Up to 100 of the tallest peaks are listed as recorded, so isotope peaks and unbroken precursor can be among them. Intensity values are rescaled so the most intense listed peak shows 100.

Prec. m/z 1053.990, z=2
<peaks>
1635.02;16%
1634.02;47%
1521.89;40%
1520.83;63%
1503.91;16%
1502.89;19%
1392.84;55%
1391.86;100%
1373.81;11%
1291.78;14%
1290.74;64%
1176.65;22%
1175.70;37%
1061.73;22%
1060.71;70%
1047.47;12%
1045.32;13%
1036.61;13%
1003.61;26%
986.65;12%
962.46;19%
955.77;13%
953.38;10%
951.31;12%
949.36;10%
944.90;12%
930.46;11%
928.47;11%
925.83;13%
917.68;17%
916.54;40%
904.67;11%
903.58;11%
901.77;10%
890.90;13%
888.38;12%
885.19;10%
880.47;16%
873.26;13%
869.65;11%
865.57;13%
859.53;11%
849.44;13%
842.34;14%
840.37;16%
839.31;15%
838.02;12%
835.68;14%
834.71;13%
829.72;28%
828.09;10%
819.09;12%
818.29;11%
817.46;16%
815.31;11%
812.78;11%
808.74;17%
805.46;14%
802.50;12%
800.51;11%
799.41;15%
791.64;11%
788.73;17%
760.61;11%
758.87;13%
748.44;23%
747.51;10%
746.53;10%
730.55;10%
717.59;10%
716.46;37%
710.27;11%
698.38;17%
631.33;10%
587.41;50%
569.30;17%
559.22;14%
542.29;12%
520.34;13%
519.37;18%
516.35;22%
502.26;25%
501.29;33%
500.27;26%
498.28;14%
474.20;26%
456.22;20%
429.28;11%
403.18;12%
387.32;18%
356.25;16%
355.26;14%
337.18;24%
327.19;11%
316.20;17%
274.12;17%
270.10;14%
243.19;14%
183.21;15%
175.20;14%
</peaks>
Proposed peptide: ASEGELETDDGSSLEAELVR (very high)
Monoisotopic mass: 2105.9601 Da | Cleavages seen: 13 of 19 | From protein: ABC1 family protein (TGME49_259115, S8F159) | Position in protein: 1273-1292 | Protein's organism: Toxoplasma gondii | Measured neutral mass: 2105.965 Da | Residues whose order the peaks leave open: A1-E5, L14-A16
Annotation:
175.20	y1
270.10	b3-H2O
274.12	y2
327.19	b4-H2O
387.32	y3
456.22	b5-H2O
474.20	b5
516.35	y4
569.30	b6-H2O
587.41	b6 or y5
698.38	b7-H2O
716.46	b7 or y6
799.41	b8-H2O
817.46	b8
818.29	b8 isotope
829.72	y7
916.54	y8
917.68	y8 isotope
986.65	y9-NH3
1003.61	y9
1045.32	precursor-H2O++
1047.47	b10
1060.71	y10
1061.73	y10 isotope
1175.70	y11
1176.65	y11 isotope
1290.74	y12
1291.78	y12 isotope
1373.81	y13-H2O or b14-H2O
1391.86	y13
1392.84	y13 isotope
1520.83	y14
1521.89	y14 isotope
1634.02	y15
1635.02	y15 isotope

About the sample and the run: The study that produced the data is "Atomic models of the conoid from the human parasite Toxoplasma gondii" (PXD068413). This one is from Toxoplasma gondii. The enzyme used for digestion was trypsin. Note that the instrument was Orbitrap Eclipse. Fragment tolerance: 0.5 m/z.